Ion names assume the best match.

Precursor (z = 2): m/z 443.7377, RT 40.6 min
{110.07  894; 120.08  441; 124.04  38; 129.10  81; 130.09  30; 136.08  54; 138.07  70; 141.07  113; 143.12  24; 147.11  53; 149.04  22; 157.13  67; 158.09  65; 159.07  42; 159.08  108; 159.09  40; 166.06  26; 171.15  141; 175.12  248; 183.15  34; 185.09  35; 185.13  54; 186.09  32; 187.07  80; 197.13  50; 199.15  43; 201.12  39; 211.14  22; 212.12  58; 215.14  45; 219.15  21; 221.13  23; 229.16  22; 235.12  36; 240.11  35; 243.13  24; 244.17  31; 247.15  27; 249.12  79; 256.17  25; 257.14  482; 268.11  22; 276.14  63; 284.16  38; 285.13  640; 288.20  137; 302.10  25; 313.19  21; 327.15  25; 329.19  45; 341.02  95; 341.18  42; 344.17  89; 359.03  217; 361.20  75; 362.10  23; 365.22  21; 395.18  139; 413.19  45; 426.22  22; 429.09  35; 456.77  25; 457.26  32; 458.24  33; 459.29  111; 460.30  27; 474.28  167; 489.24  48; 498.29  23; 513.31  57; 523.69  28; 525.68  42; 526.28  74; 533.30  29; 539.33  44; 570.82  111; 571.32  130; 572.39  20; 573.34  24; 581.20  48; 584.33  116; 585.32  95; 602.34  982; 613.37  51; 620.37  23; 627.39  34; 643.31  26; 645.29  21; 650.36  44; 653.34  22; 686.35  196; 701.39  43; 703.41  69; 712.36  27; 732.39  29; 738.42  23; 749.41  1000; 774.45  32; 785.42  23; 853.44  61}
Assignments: {"175.12": "y1", "361.20": "y2", "474.28": "y3", "602.34": "y4", "749.41": "y5", "285.13": "b2", "413.19": "b3", "526.28": "b4", "712.36": "b5", "158.09": "y1-NH3", "344.17": "y2-NH3", "584.33": "y4-H2O", "585.32": "y4-NH3", "732.39": "y5-NH3", "395.18": "b3-H2O", "257.14": "a2", "276.14": "int(FQ)", "110.07": "H immonium", "120.08": "F immonium", "159.09": "W immonium"}
First choice: HFQIWR (98%)
Calculated monoisotopic mass: 885.4610 Da; Error: -0.1 ppm; Matched intensity: 59%; Cleavages seen: 5 of 5; Protein: Derlin-2 (DERL2, Q9GZP9); Protein positions: 51-56; Species: Homo sapiens; Measured neutral mass: 885.461 Da

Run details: Sample: Homo sapiens. The digesting enzyme was trypsin. Method used for fragmentation: HCD.